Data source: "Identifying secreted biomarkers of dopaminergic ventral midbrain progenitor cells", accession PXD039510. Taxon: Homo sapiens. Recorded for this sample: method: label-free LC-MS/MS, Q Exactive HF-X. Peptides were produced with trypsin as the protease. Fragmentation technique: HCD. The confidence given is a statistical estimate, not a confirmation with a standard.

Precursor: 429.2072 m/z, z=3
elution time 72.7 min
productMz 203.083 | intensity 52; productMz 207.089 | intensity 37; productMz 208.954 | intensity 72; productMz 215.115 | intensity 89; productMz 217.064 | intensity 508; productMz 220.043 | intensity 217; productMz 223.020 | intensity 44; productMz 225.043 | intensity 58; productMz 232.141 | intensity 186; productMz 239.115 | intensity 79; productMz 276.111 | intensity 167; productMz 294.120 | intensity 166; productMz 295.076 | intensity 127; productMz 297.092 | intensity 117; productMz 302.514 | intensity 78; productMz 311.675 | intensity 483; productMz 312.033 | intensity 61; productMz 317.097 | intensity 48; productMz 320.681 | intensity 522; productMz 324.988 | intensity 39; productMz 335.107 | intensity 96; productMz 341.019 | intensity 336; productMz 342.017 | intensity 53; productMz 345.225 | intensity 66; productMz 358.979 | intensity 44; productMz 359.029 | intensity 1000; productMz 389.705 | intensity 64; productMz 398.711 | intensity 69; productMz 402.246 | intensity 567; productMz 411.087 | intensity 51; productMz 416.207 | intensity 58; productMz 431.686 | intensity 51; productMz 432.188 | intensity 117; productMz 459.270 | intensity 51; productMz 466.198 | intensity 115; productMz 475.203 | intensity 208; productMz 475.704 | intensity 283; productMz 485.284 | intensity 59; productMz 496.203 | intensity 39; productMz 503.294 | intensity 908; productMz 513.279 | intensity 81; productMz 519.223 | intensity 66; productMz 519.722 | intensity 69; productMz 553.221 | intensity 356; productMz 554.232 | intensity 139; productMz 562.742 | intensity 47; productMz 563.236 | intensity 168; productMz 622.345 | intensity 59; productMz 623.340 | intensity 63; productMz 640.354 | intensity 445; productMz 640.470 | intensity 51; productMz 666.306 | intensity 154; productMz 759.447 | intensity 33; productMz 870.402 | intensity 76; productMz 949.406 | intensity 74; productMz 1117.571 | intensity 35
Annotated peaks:
496.203 y3 +C(cys)VR
553.221 y4 +G
666.306 y5 +I
870.402 y7 +GF
416.207 b5
What it could be:
  AGLSSGFIGC(cys)VR [outside chance, 30%]
Observed mass: 1284.600 Da